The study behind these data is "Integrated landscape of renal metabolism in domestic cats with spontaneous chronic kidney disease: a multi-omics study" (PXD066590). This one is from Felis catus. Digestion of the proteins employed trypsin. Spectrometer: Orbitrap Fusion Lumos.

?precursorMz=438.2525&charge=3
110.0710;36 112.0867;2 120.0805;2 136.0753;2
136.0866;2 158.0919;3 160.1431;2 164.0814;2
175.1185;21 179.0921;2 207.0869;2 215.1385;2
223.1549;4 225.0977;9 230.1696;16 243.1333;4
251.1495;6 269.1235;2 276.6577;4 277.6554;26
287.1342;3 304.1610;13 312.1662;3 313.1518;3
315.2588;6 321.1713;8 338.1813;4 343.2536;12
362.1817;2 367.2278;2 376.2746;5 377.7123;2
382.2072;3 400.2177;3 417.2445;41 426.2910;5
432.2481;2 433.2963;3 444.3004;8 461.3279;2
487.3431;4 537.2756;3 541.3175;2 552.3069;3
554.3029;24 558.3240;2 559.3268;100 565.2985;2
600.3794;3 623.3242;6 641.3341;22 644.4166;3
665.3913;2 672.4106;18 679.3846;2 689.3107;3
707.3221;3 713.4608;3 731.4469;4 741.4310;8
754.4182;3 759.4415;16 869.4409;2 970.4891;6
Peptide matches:
- [TMT6plex]-ITDLSHLER, 99%
PTMs: a TMT 6/10/11-plex tag on the N-terminus | Molecular formula: C54[13C]4H98N15[15N]O18 | Monoisotopic mass: 1311.7350 Da | Intensity explained: 87% | Source protein: Uromodulin (UMOD, A0ABI7Z939) | Organism: Felis catus | Peptide ends: one end was not made by the enzyme | Order taken from the database: none
Fragment annotation: 110.0710 = immonium H; 112.0867 = immonium R-NH3; 158.0919 = y1-NH3; 175.1185 = y1; 207.0869 = int. SH-H2O; 215.1385 = int. LE-CO; 223.1549 = int. HL-CO; 225.0977 = int. SH; 230.1696 = cleaved tag; 243.1333 = int. LE; 251.1495 = int. HL; 277.6554 = y4²⁺; 287.1342 = y2-NH3; 304.1610 = y2; 312.1662 = y5-H2O²⁺; 315.2588 = a1; 321.1713 = y5²⁺; 338.1813 = int. LSH; 343.2536 = b1; 377.7123 = y6²⁺; 400.2177 = y3-NH3; 417.2445 = y3; 426.2910 = b2-H2O; 432.2481 = p-H2O³⁺; 444.3004 = b2; 537.2756 = y4-NH3; 541.3175 = b3-H2O; 554.3029 = y4; 559.3268 = b3; 623.3242 = y5-H2O; 641.3341 = y5; 644.4166 = a4; 672.4106 = b4; 731.4469 = a5; 741.4310 = b5-H2O; 754.4182 = y6; 759.4415 = b5; 869.4409 = y7; 970.4891 = y8